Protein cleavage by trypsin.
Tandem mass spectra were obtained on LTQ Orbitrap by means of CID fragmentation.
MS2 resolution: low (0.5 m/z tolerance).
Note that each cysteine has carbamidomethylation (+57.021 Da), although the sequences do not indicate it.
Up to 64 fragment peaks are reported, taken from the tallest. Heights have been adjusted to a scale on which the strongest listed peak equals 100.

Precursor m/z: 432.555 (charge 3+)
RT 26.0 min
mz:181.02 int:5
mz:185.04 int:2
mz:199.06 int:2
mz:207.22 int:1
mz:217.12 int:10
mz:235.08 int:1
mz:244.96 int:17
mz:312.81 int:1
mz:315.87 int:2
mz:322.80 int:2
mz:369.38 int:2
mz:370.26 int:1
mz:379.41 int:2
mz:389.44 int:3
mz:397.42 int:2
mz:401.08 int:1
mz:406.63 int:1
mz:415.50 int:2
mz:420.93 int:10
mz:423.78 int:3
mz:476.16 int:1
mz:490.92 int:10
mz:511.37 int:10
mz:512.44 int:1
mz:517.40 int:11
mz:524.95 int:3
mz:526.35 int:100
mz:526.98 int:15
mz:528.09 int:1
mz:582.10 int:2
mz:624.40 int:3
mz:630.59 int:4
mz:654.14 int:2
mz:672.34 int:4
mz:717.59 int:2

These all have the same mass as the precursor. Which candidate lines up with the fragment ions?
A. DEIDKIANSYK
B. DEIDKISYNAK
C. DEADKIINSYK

C = DEADKIINSYK. Matched b and y ions stand at 6 for A, 4 for B and 11 for C.

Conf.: 99%
Fragment annotation:
a2	217.12
b2	244.96
y3	397.42
y8 2+	490.92
y4	511.37
y4 M+1	512.44
y9-H2O 2+	517.40
y9 2+	526.35
y5	624.40
b6	672.34